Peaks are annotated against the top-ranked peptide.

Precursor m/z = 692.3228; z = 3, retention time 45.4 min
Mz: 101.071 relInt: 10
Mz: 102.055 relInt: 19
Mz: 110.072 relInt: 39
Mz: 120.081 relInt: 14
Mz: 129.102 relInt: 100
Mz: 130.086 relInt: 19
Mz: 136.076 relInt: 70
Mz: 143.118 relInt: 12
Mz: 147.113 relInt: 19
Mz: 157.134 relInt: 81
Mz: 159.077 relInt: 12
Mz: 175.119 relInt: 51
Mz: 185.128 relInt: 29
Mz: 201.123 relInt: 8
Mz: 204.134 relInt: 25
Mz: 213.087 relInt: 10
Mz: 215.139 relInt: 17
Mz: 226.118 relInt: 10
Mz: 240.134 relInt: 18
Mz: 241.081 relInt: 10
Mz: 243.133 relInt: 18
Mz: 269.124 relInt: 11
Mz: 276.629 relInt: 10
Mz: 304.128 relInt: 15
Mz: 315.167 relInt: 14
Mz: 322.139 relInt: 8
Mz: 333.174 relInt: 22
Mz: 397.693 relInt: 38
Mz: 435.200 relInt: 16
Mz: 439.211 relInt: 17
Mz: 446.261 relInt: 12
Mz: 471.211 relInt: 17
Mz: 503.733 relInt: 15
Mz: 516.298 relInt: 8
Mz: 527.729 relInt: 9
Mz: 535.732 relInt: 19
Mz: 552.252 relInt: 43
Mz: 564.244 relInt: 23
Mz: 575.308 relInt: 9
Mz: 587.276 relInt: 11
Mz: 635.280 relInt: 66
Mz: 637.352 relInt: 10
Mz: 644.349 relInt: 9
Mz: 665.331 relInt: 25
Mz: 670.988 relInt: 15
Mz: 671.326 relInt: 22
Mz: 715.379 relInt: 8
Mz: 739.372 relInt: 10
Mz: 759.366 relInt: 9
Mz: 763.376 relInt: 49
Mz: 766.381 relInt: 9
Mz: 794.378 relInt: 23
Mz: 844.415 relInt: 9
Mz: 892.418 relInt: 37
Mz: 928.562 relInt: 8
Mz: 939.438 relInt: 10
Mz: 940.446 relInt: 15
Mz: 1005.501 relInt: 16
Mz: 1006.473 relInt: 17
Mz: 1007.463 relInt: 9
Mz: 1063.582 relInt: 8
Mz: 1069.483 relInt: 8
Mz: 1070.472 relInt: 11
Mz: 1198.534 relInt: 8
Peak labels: y1 175.119, y3 435.200, y4 564.244, y5 635.280, y6 763.376, y7 892.418, y8 1005.501, b4 552.252, b4++ 276.629, b5 665.331, b5++ 333.174, b6 794.378, b6++ 397.693, b7++ 471.211, b8++ 535.732, b2-NH3 269.124, a1 102.055, a6 766.381, precursor-CH4SO+++ 670.988, internal-LE-CO 215.139, internal-LE 243.133, immonium H 110.072, precursor-CH4SO+++ M+1 671.326
Matches:
* EREHLEM(ox)ELEKAEMER, near certain, 99%
PTMs: oxidation on M7
Chemical formula: C84H139N25O32S2
Precursor mass error: +0.3 ppm
Matched intensity: 46%
Bond coverage: 11 of 15
Taxon: Homo sapiens
Stretches of unproven order: E1-H4, M14-E15

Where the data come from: Species: Homo sapiens. Experimental condition: material: fibroblast cells; treatment: interleukin 1-beta; extract: nuclear protein fraction; method: data-dependent LC-MS/MS, Q Exactive, label-free. The digestion used trypsin. Acquired with HCD fragmentation.